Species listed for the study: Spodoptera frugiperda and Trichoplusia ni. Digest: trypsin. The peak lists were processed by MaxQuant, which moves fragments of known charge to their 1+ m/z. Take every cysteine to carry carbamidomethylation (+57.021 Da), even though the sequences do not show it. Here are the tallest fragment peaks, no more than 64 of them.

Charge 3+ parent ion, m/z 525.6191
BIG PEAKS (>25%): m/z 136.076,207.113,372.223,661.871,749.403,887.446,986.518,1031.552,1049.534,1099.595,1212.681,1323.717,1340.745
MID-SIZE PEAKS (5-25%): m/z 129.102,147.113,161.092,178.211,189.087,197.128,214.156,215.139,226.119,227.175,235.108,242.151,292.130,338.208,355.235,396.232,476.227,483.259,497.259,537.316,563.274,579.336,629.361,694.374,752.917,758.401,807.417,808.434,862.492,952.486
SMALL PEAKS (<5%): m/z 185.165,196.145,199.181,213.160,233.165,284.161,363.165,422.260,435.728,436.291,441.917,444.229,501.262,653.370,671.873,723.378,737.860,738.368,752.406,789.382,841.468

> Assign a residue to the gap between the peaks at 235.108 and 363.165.
A difference of 128.057 is observed; it matches glutamine (Q), residue mass 128.059.

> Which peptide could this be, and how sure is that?
AYQLLVEEKEPQK (very high)

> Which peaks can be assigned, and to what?
| m/z | ion |
|---|---|
| 129.10 | y1-H2O |
| 136.08 | immonium Y |
| 147.11 | y1 |
| 185.17 | internal-LV-CO |
| 199.18 | internal-LL-CO |
| 207.11 | a2 |
| 213.16 | internal-LV |
| 214.16 | internal-QL-CO |
| 226.12 | internal-PQ |
| 227.18 | internal-LL |
| 235.11 | b2 |
| 242.15 | internal-QL |
| 292.13 | internal-YQ |
| 355.24 | internal-QLL |
| 363.17 | b3 |
| 372.22 | y3 |
| 444.23 | y7(2+) |
| 483.26 | y4-H2O |
| 501.26 | y4 |
| 629.36 | y5 |
| 661.87 | y11-H2O(2+) |
| 752.41 | y12(2+) |
| 758.40 | y6 |
| 887.45 | y7 |
| 986.52 | y8 |
| 1099.60 | y9 |
| 1212.68 | y10 |
| 1323.72 | y11-NH3 |
| 1340.75 | y11 |

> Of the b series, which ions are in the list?
b2 and b3.

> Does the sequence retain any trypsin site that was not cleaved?
Total missed: 1 (after K9).

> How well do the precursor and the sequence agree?
The m/z calculates to 525.6190, so the error is +0.2 ppm.